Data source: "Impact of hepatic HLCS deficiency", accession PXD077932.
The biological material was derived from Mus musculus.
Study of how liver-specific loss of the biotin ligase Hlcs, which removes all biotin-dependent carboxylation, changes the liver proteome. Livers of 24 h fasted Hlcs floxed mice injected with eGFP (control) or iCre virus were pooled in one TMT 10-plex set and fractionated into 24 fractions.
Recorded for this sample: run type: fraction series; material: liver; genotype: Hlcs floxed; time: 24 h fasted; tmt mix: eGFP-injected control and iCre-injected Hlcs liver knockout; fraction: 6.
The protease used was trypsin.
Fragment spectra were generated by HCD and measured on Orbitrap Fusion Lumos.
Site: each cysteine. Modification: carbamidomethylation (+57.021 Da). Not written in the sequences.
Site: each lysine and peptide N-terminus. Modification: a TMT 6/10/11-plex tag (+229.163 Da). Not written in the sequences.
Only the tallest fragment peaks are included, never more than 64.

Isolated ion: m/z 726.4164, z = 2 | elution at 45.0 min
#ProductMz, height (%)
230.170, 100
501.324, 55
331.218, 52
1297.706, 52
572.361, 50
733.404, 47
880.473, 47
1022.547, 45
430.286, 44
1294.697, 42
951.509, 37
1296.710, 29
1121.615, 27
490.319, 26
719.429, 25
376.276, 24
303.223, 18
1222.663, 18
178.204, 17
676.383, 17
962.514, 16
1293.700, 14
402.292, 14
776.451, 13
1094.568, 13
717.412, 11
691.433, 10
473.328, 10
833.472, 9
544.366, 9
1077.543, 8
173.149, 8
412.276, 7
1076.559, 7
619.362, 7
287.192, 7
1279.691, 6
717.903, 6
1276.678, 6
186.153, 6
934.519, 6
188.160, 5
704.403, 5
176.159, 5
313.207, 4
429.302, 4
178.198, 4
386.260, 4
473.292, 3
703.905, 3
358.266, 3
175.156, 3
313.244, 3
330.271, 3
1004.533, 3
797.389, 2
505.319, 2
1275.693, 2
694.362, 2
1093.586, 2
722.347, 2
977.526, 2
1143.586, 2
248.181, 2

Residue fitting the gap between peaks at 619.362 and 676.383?
Subtraction gives 57.021, which matches the residue mass of glycine (G) (57.021).

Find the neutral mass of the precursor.
Mass (neutral) 1450.818 Da, computed as (m/z − 1.00728) × 2.

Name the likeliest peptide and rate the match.
TVAAFGGENK 99%

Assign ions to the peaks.
y1 at 376.28, y2 at 490.32, y3 at 619.36, y4 at 676.38, y5 at 733.40, y6 at 880.47, y7 at 951.51, y8 at 1022.55, y9 at 1121.62, b1 at 331.22, b2 at 430.29, b3 at 501.32, b4 at 572.36, b5 at 719.43, b6 at 776.45, b7 at 833.47, b8 at 962.51, b9 at 1076.56, y1-H2O at 358.27, y2-NH3 at 473.29, y8-H2O at 1004.53, b2-H2O at 412.28, a1 at 303.22, a2 at 402.29, a3 at 473.33, a4 at 544.37, a5 at 691.43, a8 at 934.52, precursor-H2O^2 at 717.41, precursor-NH3^2 at 717.90, whole tag at 230.17

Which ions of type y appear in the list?
y1, y2, y3, y4, y5, y6, y7, y8 and y9.

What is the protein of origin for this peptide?
Bile salt export pump (Abcb11, Q9QY30), residues 290 to 299.